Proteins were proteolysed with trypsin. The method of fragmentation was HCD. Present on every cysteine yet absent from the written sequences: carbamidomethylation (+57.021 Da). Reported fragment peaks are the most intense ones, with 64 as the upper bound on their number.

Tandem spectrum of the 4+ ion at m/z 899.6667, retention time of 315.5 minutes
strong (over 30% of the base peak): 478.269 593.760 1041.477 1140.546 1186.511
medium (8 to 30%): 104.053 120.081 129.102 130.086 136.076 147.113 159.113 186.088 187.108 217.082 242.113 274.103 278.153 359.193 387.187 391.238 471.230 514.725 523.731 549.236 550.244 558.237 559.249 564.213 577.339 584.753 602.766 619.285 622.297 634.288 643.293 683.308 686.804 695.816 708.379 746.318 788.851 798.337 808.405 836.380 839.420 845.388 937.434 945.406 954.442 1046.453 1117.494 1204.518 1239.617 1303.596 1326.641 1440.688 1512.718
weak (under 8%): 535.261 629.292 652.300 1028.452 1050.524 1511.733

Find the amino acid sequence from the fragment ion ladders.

A precursor at m/z 899.6667 with charge 4+ means a neutral mass of 3594.638 Da.

The y ions, taken from the C-terminus, build up from water plus a proton (19.018):
y1 147.113: +128.095 = K
y2 278.153: +131.040 = M
y3 391.238: +113.085 = L/I
y4 478.269: +87.031 = S
y5 577.339: +99.070 = V
y6 708.379: +131.040 = M
y7 839.420: +131.041 = M
y8 954.442: +115.022 = D
y9 1041.477: +87.035 = S
y10 1140.546: +99.069 = V
y11 1239.617: +99.071 = V
y12 1326.641: +87.024 = S
y13 1440.688: +114.047 = N
y14 1511.733: +71.045 = A
Remainder from the last y ion to MH+: 2083.91 = a gap (residues unknown)

Stepping through the b ions from the N-terminus, beginning from a proton (1.007):
b2 186.088: +185.081 = a gap (could be A + N, or G + Q, in either order)
b4 471.230: +285.142 = a gap (could be E + R, or V + W, in either order)
b6 683.308: +212.078 = a gap (could be D + P, in either order)
b7 798.337: +115.029 = D
b8 945.406: +147.069 = F
b9 1046.453: +101.047 = T
b10 1117.494: +71.041 = A
b11 1204.518: +87.024 = S
b12 1303.596: +99.078 = V

Between the cleavages of b 1303.596 and y 1511.733, by the precursor mass: 781.32 = a gap (residues unknown)

These steps get as far as <185.081><285.142><212.078>DFTASV<781.32>ANSVVSDMMVSLMK, leaving the gaps open. L stands for leucine or isoleucine, which have the same mass.

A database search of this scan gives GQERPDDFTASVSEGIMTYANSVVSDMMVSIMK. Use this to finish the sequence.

185.081 Da is GQ, whose residues add up to 185.080.
285.142 Da is ER, whose residues add up to 285.144.
212.078 Da is PD, whose residues add up to 212.080.
781.32 Da is SEGIMTY, whose residues add up to 781.332.
Peptide mass: 3594.635 Da (calculated).

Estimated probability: 0.99
Matched peaks:
  1140.546 y10
  1041.477 y9
  478.269 y4
  593.760 b11-H2O^2+
  1186.511 b11-H2O
  278.153 y2
  954.442 y8
  120.081 immonium F
  1117.494 b10
  136.076 immonium Y
  577.339 y5
  945.406 b8
  274.103 int(SEG)
  798.337 b7
  839.420 y7
  523.731 b9^2+
  708.379 y6
  602.766 b11^2+
  559.249 b10^2+
  1303.596 b12
  187.108 int(SV)
  550.244 b10-H2O^2+
  1204.518 b11
  147.113 y1
  1046.453 b9
  159.113 int(SV-CO)
  643.293 b12-H2O^2+
  1239.617 y11
  788.851 b15^2+
  217.082 int(SE)
  104.053 immonium M
  845.388 b16^2+
  391.238 y3
  514.725 b9-H2O^2+
  471.230 b4
  695.816 b13^2+
  1440.688 y13
  1326.641 y12
  359.193 int(TASV)
  683.308 b6
  129.102 y1-H2O
  387.187 int(SEGI)
  686.804 b13-H2O^2+
  130.086 y1-NH3
  836.380 b16-H2O^2+
  186.088 b2
  1511.733 y14
  1028.452 b9-H2O
  652.300 b12^2+